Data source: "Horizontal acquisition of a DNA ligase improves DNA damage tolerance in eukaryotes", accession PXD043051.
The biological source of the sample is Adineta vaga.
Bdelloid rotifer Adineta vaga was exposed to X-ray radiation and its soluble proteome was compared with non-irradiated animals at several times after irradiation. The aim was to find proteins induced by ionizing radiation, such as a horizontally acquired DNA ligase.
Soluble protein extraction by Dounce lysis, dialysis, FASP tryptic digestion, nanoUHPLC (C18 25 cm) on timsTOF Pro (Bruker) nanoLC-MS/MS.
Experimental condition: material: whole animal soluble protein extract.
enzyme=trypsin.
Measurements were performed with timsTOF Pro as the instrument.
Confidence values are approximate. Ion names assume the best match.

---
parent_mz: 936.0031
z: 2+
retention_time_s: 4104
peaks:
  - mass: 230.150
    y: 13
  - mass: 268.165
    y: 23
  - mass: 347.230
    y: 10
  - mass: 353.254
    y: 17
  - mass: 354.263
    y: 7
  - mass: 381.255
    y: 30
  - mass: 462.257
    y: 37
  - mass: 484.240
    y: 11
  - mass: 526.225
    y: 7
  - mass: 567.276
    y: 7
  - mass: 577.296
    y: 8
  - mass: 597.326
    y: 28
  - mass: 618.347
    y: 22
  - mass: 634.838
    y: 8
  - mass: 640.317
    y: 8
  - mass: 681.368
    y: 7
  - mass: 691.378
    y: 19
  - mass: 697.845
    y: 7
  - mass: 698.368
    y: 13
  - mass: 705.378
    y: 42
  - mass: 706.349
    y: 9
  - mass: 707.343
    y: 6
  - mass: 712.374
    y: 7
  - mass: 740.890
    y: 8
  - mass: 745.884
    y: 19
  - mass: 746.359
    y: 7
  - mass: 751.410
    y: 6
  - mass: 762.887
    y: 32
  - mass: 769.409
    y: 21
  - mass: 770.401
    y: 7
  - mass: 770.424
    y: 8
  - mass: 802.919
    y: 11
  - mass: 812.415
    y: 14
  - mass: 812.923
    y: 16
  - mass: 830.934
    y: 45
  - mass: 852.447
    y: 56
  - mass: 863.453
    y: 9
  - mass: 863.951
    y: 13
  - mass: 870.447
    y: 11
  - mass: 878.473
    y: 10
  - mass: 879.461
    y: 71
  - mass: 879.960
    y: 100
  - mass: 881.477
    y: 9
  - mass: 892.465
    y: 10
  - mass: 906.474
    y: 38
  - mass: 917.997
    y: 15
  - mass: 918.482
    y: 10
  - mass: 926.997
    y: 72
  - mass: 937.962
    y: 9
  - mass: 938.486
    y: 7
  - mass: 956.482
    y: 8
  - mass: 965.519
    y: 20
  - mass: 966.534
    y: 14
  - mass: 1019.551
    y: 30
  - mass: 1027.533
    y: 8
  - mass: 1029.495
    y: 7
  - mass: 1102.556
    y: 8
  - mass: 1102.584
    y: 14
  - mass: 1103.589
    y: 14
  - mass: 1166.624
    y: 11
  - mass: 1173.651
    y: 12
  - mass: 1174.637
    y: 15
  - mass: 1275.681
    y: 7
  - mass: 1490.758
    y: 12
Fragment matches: 347.230: y3, 462.257: y4, 618.347: y6, 705.378: y7, 852.447: y8, 965.519: y9, 1102.584: y10, 1490.758: y14, 745.884: y14++, 830.934: y16++, 879.461: y17++, 268.165: b3, 381.255: b4, 597.326: b6, 698.368: b7, 769.409: b8, 906.474: b9, 1019.551: b10, 1166.624: b11, 762.887: b15++, 812.415: b16++, 230.150: y2-H2O, 870.447: y17-H2O++, 751.410: b8-H2O, 353.254: a4, 878.473: a9, 926.997: parent-H2O++, 484.240: internal-PGISE, 812.923: b16++ M+1, 879.960: y17++ M+1, 1103.589: y10 M+1
Proposed peptide: LPGISETAHIFSGVDVTK (confident, 99%)
Mods: none | Monoisotopic mass: 1869.9836 Da | Precursor mass error: +4.3 ppm | Backbone bonds with an ion: 14 of 17 | Neutral mass: 1869.992 Da